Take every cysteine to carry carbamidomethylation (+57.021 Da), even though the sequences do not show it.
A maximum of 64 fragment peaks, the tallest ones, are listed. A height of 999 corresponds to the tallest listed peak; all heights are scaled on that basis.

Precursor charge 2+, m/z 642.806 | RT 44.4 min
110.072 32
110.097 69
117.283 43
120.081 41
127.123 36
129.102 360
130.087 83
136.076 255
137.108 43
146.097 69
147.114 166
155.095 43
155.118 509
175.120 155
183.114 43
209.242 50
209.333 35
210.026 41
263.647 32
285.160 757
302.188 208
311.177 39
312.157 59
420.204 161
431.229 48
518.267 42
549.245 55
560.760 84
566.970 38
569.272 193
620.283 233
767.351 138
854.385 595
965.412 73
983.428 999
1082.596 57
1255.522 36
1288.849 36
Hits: {"[Delta:H(2)C(2)]-FKESFAEMNR": "less likely, 30%"}
Observed mass: 1283.597 Da
Matched peaks: 120.081 = imm. F, 146.097 = a1, 175.120 = y1, 285.160 = b2-NH3, 302.188 = b2, 420.204 = y3, 431.229 = b3, 518.267 = b4, 549.245 = y4, 620.283 = y5, 767.351 = y6, 854.385 = y7, 965.412 = y8-H2O, 983.428 = y8

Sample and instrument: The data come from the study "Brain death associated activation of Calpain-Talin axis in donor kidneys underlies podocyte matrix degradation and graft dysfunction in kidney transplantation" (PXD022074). The sample was taken from Homo sapiens. Recorded for this sample: run type: fraction series; material: kidney cortex biopsy, pooled; fraction: gel slice 22. Cleavage enzyme: trypsin. The experiment used Q Exactive HF as its mass spectrometer.